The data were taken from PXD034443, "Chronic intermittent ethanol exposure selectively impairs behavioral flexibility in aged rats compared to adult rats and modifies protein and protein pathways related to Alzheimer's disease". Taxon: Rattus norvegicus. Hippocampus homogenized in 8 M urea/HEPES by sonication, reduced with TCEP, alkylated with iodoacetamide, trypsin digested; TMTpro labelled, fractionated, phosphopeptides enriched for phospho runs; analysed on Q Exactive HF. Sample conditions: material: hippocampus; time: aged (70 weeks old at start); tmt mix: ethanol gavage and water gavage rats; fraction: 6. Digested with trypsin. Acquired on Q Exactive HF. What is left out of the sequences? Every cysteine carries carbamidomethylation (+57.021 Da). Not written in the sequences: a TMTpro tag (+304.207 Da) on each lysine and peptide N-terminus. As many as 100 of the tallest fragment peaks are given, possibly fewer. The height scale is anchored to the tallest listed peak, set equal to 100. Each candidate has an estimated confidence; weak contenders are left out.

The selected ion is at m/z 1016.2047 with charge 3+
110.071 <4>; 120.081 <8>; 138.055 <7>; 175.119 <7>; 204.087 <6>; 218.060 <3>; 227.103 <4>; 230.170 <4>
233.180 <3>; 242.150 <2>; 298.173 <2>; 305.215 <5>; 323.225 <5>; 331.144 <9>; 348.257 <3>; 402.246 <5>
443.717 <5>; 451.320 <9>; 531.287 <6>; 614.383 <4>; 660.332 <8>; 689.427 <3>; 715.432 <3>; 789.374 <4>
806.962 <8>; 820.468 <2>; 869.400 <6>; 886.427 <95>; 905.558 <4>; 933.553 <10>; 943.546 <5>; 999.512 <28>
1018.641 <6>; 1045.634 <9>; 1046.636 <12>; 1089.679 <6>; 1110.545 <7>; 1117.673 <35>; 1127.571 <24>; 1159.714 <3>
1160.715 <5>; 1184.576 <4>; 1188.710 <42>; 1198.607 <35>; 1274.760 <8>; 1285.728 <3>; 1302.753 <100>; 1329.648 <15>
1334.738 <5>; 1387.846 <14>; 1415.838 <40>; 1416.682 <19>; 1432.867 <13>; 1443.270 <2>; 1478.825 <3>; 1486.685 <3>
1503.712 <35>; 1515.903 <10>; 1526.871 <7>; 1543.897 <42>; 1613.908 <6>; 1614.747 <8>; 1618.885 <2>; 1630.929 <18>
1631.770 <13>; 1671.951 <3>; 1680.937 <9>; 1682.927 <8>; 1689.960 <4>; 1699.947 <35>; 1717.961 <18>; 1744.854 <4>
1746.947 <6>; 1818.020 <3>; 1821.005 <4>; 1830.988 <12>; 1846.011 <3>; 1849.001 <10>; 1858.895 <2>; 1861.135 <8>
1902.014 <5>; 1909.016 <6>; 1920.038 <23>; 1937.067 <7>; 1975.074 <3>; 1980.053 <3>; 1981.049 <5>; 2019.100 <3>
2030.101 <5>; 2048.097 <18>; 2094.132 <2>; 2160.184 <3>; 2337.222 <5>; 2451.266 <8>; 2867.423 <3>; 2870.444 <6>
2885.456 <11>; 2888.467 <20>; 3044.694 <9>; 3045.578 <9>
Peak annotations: 175.119 [y1], 402.246 [y3], 531.287 [y4], 660.332 [y5], 789.374 [y6], 886.427 [y7], 443.717 [y7++], 999.512 [y8], 1127.571 [y9], 1198.607 [y10], 1329.648 [y11], 1416.682 [y12], 1503.712 [y13], 1631.770 [y14], 1744.854 [y15], 1858.895 [y16], 689.427 [b3], 820.468 [b4], 933.553 [b5], 1046.636 [b6], 1117.673 [b7], 1188.710 [b8], 1302.753 [b9], 1415.838 [b10], 1543.897 [b11], 1630.929 [b12], 1717.961 [b13], 1849.001 [b14], 1920.038 [b15], 2048.097 [b16], 869.400 [y7-NH3], 1110.545 [y9-NH3], 1486.685 [y13-NH3], 1614.747 [y14-NH3], 1285.728 [b9-NH3], 1526.871 [b11-NH3], 1613.908 [b12-NH3], 806.962 [b12-H2O++], 1699.947 [b13-H2O], 1830.988 [b14-H2O], 1902.014 [b15-H2O], 2030.101 [b16-H2O], 905.558 [a5], 1018.641 [a6], 1089.679 [a7], 1160.715 [a8], 1274.760 [a9], 1387.846 [a10], 1515.903 [a11], 1689.960 [a13], 1821.005 [a14], 227.103 [int. PE], 242.150 [int. LQ], 331.144 [int. MAQ], 305.215 [whole tag]
Top hit: RVEMLLAANLQSSMAQLPEEELNR - near certain, 99%
Chemical formula: C123[13C]7H221N35[15N]2O42S2
Precursor error: +0.4 ppm
Intensity explained: 77%
Protein's organism: Rattus norvegicus
Precursor neutral mass: 3045.592 Da
Residues whose order the peaks leave open: R1-E3, L22-N23